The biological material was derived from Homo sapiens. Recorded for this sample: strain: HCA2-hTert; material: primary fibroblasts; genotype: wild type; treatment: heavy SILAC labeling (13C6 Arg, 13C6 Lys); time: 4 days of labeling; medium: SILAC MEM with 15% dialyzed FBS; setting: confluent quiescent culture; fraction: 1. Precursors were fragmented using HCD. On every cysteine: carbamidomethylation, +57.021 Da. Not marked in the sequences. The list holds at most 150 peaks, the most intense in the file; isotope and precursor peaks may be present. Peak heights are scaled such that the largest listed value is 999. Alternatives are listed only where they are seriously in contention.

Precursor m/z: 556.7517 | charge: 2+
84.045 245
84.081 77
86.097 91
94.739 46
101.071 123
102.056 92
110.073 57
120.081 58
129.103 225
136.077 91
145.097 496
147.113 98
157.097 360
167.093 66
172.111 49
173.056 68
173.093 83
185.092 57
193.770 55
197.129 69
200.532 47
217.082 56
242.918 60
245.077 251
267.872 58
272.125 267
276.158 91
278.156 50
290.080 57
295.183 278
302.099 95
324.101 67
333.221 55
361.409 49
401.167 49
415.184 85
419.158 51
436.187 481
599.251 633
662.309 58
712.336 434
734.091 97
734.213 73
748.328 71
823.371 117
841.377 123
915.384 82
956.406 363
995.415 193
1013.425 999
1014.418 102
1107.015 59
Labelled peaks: 147.113 -> y1, 276.158 -> y2, 436.187 -> y3, 599.251 -> y4, 712.336 -> y5, 841.377 -> y6, 956.406 -> y7, 1013.425 -> y8, 157.097 -> b2, 272.125 -> b3, 401.167 -> b4, 419.158 -> y3-NH3, 823.371 -> y6-H2O, 995.415 -> y8-H2O, 129.103 -> a2, 173.056 -> int GD, 217.082 -> int DE-CO, 245.077 -> int DE, 290.080 -> int CE, 302.099 -> int GDE, 324.101 -> int YC, 415.184 -> int GDEL, 84.045 -> imm. E-H2O, 84.081 -> imm. K-NH3, 86.097 -> imm. L/I, 102.056 -> imm. E, 136.077 -> imm. Y
Best hit: VGDELYCEK
Confidence in the match: very high
Other contenders: n/a
Mods: only the fixed ones | Formula: C47H73N11O18S | Monoisotopic mass: 1111.4856 Da | Precursor error: +2.9 ppm | Bond coverage: 8 of 8